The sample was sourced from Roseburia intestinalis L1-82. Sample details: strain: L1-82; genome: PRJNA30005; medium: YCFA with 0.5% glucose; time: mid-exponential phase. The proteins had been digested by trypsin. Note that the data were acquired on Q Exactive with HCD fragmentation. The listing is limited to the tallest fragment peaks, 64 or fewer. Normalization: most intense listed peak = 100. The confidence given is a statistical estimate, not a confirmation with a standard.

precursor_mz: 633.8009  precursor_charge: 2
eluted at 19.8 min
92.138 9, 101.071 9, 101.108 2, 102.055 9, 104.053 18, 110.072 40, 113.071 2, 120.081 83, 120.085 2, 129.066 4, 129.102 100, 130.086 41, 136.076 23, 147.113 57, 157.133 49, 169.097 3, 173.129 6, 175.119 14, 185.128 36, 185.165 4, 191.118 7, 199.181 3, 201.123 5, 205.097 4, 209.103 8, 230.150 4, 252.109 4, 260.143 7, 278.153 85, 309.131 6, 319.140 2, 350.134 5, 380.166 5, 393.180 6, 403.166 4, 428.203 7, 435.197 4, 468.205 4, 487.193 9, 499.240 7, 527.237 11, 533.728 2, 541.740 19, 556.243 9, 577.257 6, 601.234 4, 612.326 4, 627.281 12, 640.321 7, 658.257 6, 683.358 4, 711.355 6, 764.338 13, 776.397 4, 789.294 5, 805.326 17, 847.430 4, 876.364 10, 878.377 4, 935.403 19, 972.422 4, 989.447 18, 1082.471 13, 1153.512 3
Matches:
1. LAFGNHAYDMK: firm
PTMs: none; Chemical formula: C57H83N15O16S; Calculated mass: 1265.5863 Da; Explained intensity: 81%; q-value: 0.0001; Protein: 3-oxoacyl-[acyl-carrier-protein] synthase 2 (fabF, A0AAQ2Z629); Residues: 319-329; Measured neutral mass: 1265.587 Da; Residues whose order the peaks leave open: none
Peaks accounted for: imm K (101.11), imm M (104.05), imm H (110.07), imm F (120.08), y1-H2O (129.10), y1-NH3 (130.09), imm Y (136.08), y1 (147.11), a2 (157.13), b2 (185.13), int FG (205.10), int HA (209.10), int NH (252.11), y2-H2O (260.14), y2 (278.15), int GNH (309.13), int FGN (319.14), int AYD (350.13), int GNHA (380.17), y3 (393.18), y8++ (468.21), int HAYD (487.19), y9++ (541.74), y4 (556.24), y10++ (577.26), a6 (612.33), y5 (627.28), b6 (640.32), a7 (683.36), b7 (711.36), y6 (764.34), y7 (878.38), y8 (935.40), b9-NH3 (972.42), b9 (989.45), y9 (1082.47), y10 (1153.51)